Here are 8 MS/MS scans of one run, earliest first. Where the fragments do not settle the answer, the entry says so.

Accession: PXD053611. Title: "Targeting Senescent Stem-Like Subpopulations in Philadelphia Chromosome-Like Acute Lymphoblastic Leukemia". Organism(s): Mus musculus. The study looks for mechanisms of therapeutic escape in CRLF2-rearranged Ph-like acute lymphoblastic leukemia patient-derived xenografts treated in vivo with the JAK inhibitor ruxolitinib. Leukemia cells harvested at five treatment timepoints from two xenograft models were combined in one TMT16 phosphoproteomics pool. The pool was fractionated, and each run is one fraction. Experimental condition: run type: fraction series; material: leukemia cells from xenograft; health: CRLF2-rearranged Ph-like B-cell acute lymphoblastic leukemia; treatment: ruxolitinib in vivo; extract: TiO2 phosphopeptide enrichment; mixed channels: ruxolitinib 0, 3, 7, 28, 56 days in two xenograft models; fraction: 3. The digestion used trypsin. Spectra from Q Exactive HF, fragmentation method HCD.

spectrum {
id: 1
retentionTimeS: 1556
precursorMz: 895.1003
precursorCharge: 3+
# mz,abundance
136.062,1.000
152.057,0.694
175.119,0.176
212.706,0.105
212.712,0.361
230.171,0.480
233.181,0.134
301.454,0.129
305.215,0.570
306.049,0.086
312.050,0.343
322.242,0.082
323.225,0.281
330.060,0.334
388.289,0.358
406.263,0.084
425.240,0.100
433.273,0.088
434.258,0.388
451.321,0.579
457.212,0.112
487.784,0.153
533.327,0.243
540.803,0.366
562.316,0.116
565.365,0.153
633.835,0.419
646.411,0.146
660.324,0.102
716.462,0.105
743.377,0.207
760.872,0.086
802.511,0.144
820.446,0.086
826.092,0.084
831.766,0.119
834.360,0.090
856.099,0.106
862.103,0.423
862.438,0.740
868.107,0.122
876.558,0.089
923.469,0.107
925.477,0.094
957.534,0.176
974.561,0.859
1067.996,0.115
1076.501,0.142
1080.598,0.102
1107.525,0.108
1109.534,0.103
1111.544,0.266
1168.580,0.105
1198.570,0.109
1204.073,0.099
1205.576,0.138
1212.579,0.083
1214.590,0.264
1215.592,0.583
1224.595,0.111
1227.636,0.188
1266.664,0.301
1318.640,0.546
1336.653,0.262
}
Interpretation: [TMTpro]-EVIRGDC[Carbamidomethyl]S[Phospho]DGETREENK[TMTpro] with an M+1 precursor
Confidence in the match: 99%
Chemical formula: C93[13C]14H179N28[15N]4O43PS | Bonds covered: 9 of 16 | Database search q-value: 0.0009
Interpreted peaks: 305.215 cleaved tag, 406.263 a1, 434.258 b1, 451.321 y1, 487.784 b6^2, 533.327 b2, 540.803 y6^2, 565.365 y2, 633.835 y8^2, 646.411 b3, 802.511 b4, 862.103 precursor-H3PO4^3, 862.438 precursor-H3PO4^3 isotope, 957.534 b6-NH3, 974.561 b6, 1080.598 y6, 1266.664 y8, 1318.640 b9-H3PO4

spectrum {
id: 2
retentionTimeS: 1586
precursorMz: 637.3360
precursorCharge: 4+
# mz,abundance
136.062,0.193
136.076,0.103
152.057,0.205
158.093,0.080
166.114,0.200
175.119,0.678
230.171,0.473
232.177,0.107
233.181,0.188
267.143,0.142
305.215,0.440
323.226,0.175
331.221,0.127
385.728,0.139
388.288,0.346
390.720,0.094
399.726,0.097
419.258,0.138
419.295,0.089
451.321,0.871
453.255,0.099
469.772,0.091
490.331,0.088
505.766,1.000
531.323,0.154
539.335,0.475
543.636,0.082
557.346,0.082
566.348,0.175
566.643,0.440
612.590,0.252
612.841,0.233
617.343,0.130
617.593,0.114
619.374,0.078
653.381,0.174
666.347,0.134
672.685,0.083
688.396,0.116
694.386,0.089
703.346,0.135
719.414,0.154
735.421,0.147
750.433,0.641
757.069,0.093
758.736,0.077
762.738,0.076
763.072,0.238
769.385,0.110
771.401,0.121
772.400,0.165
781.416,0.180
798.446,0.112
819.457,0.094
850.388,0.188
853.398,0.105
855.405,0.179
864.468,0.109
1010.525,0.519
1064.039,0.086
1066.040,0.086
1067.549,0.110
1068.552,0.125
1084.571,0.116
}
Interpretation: [TMTpro]-RSYSPDGK[TMTpro]ES[Phospho]PSDK[TMTpro] with an M+1 precursor
Confidence in the match: 99%
Chemical formula: C88[13C]21H177N22[15N]6O38P | Bonds covered: 8 of 13 | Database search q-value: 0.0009
Interpreted peaks: 136.076 immonium Y, 305.215 cleaved tag, 390.720 b4-H2O^2, 399.726 b4^2, 451.321 y1, 505.766 b6^2, 531.323 b2-NH3, 543.636 b9^3, 566.348 y2, 612.590 precursor-H3PO4^4, 612.841 precursor-H3PO4^4 isotope, 619.374 internal GK[TMTpro]E, 653.381 y3, 694.386 b3-NH3, 719.414 y8-H3PO4^2, 750.433 y4, 781.416 b4-NH3, 798.446 b4, 819.457 y5-H3PO4, 1010.525 b6, 1067.549 b7, 1068.552 b7 isotope

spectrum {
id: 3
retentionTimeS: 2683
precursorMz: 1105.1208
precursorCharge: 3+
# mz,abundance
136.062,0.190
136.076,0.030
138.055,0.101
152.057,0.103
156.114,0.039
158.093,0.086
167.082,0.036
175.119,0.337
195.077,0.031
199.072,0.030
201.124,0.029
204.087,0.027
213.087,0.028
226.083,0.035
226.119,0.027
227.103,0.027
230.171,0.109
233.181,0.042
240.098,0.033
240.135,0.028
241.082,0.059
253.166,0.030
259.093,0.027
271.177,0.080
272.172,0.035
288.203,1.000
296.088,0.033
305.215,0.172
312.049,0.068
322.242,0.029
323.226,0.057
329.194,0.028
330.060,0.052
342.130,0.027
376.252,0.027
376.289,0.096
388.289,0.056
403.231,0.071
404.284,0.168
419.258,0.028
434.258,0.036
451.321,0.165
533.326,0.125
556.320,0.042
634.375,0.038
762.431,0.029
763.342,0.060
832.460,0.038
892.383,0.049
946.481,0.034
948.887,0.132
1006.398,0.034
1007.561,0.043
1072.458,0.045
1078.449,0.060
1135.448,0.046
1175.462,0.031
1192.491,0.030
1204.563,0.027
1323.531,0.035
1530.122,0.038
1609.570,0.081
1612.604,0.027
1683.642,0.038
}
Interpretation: [TMTpro]-VETQS[Phospho]DEEN[Deamidated]GRAC[Carbamidomethyl]EMNGEEC[Carbamidomethyl]AEDLR
Confidence in the match: 90%
Chemical formula: C119[13C]7H203N36[15N]2O58PS3 | Error: +6.8 ppm | Bonds covered: 17 of 24
Interpreted peaks: 158.093 y1-NH3, 175.119 y1, 241.082 internal EE-H2O, 259.093 internal EE, 271.177 y2-NH3, 288.203 y2, 305.215 cleaved tag, 376.289 a1, 403.231 y3, 404.284 b1, 533.326 b2, 634.375 b3, 762.431 b4, 763.342 y6, 892.383 y7, 946.481 b6-H3PO4, 948.887 y16^2, 1006.398 y17^2, 1072.458 precursor-H3PO4^3, 1078.449 y9, 1135.448 y19^2, 1175.462 y10-NH3, 1192.491 y10, 1204.563 b8-H3PO4, 1323.531 y11, 1612.604 y13, 1683.642 y14

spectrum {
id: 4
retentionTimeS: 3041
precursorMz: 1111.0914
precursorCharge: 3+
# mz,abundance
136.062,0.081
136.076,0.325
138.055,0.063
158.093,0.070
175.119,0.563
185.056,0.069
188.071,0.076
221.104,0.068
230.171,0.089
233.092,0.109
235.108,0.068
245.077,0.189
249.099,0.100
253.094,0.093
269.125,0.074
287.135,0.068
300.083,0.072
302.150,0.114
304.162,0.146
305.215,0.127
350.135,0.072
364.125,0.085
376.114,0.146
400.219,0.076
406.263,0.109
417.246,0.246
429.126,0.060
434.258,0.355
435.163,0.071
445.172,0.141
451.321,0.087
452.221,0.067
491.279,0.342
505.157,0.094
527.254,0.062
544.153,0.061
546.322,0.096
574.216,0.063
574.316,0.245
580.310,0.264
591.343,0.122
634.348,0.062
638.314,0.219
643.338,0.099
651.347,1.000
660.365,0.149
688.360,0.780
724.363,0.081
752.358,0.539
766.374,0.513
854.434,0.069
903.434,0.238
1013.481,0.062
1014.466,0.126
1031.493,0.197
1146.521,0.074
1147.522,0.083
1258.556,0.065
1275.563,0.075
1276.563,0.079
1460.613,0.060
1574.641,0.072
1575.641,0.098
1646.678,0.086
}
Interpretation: [TMTpro]-EGINPGY[Phospho]DDY[Phospho]ADS[Phospho]DEDQHDAYLER
Confidence in the match: 75%
Interpreted peaks: 136.076 immonium Y, 158.093 y1-NH3, 175.119 y1, 235.108 internal AY, 245.077 internal DE, 253.094 internal HD, 269.125 internal NPG, 287.135 y2-NH3, 304.162 y2, 305.215 cleaved tag, 350.135 internal DAY, 400.219 y3-NH3, 406.263 a1, 417.246 y3, 434.258 b1, 452.221 y7^2, 491.279 b2, 580.310 y4, 651.347 y5, 766.374 y6, 903.434 y7, 1013.481 y8-H2O, 1014.466 y8-NH3, 1031.493 y8, 1146.521 y9, 1147.522 y9 isotope, 1275.563 y10, 1276.563 y10 isotope, 1574.641 y13-H3PO4, 1575.641 y13-H3PO4 isotope

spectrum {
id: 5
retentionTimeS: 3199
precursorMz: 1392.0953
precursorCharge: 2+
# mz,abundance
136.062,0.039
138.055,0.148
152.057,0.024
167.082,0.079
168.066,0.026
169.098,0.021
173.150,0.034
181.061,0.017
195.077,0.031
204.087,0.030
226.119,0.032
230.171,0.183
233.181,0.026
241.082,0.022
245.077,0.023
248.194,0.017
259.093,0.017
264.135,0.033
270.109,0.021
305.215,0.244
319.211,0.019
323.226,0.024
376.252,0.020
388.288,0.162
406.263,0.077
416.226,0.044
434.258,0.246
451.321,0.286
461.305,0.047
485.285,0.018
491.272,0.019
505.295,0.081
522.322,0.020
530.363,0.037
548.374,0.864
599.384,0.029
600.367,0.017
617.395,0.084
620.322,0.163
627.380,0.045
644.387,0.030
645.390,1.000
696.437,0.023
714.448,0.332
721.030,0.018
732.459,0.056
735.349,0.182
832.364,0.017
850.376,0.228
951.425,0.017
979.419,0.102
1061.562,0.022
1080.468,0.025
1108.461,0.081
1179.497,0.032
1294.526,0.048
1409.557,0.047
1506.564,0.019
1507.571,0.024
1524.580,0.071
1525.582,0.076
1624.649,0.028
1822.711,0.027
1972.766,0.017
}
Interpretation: [TMTpro]-EADDDEEADDDVSEMPS[Phospho]PK[TMTpro] with an M+1 precursor
Confidence in the match: 90%
Could also be: [TMTpro]-EADDDEEADDDVS[Phospho]EMPSPK[TMTpro] with an M+1 precursor, 10%
Positional isomers that this scan does not fully resolve.
Chemical formula: C98[13C]14H175N22[15N]4O51PS | Bonds covered: 13 of 18 | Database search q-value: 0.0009
Interpreted peaks for the first candidate: 241.082 internal EE-H2O, 245.077 internal DE, 259.093 internal EE, 305.215 cleaved tag, 406.263 a1, 434.258 b1, 451.321 y1, 505.295 b2, 530.363 y2-H2O, 548.374 y2, 617.395 y3-H3PO4, 620.322 b3, 714.448 y4-H3PO4, 735.349 b4, 832.364 b5-H2O, 850.376 b5, 951.425 a6, 979.419 b6, 1061.562 y7-H3PO4, 1080.468 a7, 1108.461 b7, 1179.497 b8, 1294.526 b9, 1409.557 b10, 1506.564 b11-H2O, 1507.571 b11-H2O isotope, 1524.580 b11, 1525.582 b11 isotope

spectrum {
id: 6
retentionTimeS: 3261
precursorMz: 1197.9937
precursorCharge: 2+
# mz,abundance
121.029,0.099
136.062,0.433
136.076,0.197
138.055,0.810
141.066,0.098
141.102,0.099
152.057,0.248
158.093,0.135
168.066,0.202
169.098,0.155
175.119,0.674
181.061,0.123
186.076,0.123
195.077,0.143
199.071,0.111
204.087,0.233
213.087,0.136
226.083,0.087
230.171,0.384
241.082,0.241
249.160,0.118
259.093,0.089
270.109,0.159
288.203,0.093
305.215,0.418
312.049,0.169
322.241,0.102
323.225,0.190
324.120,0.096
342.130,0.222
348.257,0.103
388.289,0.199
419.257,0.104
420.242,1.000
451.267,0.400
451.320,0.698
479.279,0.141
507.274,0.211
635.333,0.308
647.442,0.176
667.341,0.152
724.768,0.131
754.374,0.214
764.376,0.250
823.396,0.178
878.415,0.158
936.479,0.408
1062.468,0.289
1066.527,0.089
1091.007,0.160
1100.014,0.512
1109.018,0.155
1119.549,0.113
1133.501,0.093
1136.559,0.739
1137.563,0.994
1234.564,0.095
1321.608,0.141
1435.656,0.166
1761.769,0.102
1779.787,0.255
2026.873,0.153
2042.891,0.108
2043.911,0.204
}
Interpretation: [TMTpro]-DSQENS[Phospho]DAELS[Phospho]SSEYIR with an M+1 precursor
Confidence in the match: 90%
Could also be: [TMTpro]-DSQENS[Phospho]DAELSS[Phospho]SEYIR with an M+1 precursor, 5%
Positional isomers that this scan does not fully resolve.
Chemical formula: C85[13C]7H147N23[15N]2O45P2 | Bonds covered: 10 of 16 | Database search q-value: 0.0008
Interpreted peaks for the first candidate: 136.076 immonium Y, 158.093 y1-NH3, 175.119 y1, 288.203 y2, 305.215 cleaved tag, 420.242 b1, 451.267 y3, 479.279 a2, 507.274 b2, 635.333 b3, 667.341 y5, 754.374 y6, 764.376 b4, 823.396 y7-H3PO4, 878.415 b5, 936.479 y8-H3PO4, 1062.468 b7-H3PO4, 1133.501 b8-H3PO4, 1136.559 y10-H3PO4, 1137.563 y10-H3PO4 isotope

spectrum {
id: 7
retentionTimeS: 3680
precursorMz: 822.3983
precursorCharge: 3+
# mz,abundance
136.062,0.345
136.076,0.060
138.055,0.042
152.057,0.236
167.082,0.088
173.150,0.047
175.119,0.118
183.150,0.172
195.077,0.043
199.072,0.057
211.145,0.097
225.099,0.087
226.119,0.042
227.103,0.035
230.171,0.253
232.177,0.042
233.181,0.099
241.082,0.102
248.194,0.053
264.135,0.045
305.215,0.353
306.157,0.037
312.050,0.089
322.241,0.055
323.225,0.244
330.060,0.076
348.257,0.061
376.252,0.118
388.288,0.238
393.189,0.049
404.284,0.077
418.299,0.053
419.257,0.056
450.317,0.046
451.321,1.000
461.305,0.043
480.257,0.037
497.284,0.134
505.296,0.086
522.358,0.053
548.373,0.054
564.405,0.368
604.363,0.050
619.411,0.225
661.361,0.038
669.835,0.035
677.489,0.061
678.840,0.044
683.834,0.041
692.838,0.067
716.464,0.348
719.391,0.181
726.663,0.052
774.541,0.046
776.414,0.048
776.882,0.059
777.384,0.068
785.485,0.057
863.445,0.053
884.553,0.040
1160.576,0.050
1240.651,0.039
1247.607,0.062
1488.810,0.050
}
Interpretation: [TMTpro]-AEVDGSLS[Phospho]DSHVS[Phospho]PPAK[TMTpro] with an M+1 precursor
Confidence in the match: 55%
Could also be: [TMTpro]-AEVDGSLSDS[Phospho]HVS[Phospho]PPAK[TMTpro] with an M+1 precursor, 40%
Positional isomers that this scan does not fully resolve.
Interpreted peaks for the first candidate: 305.215 cleaved tag, 348.257 a1, 376.252 b1, 451.321 y1, 505.296 b2, 522.358 y2, 604.363 b3, 619.411 y3, 692.838 b11-H3PO4^2, 716.464 y4, 719.391 b4, 776.414 b5, 785.485 y5-H3PO4, 863.445 b6, 884.553 y6-H3PO4, 1160.576 b9-H3PO4, 1247.607 b10-H3PO4

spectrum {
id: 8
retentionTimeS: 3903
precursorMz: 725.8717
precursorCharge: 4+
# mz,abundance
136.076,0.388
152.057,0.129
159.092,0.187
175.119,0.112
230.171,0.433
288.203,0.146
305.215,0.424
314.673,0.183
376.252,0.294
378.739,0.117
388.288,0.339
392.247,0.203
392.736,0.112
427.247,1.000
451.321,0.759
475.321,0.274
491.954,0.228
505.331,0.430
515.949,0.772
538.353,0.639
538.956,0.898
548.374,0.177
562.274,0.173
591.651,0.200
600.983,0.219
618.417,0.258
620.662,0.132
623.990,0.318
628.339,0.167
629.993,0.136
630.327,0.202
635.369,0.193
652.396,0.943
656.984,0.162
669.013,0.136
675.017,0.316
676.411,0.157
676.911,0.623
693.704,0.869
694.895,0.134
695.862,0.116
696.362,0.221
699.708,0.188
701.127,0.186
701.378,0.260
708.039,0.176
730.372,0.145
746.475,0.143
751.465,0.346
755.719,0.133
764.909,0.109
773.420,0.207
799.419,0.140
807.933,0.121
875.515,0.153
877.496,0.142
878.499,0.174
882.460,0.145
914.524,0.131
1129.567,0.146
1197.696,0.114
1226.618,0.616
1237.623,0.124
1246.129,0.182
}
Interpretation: [TMTpro]-SILQEENRRDS[Phospho]WSYVNSK[TMTpro] with an M+1 precursor
Confidence in the match: 80%
Could also be: [TMTpro]-SILQEENRRDSWS[Phospho]YVNSK[TMTpro] with an M+1 precursor, 15%
Positional isomers that this scan does not fully resolve.
Interpreted peaks for the first candidate: 136.076 immonium Y, 159.092 immonium W, 305.215 cleaved tag, 392.247 b1, 451.321 y1, 505.331 b2, 515.949 b10^3, 538.353 y2, 618.417 b3, 635.369 y3-NH3, 652.396 y3, 701.127 precursor-H3PO4^4, 701.378 precursor-H3PO4^4 isotope, 746.475 b4, 751.465 y4, 764.909 b10-NH3^2, 773.420 b10^2, 807.933 b11-H3PO4^2, 875.515 b5, 914.524 y5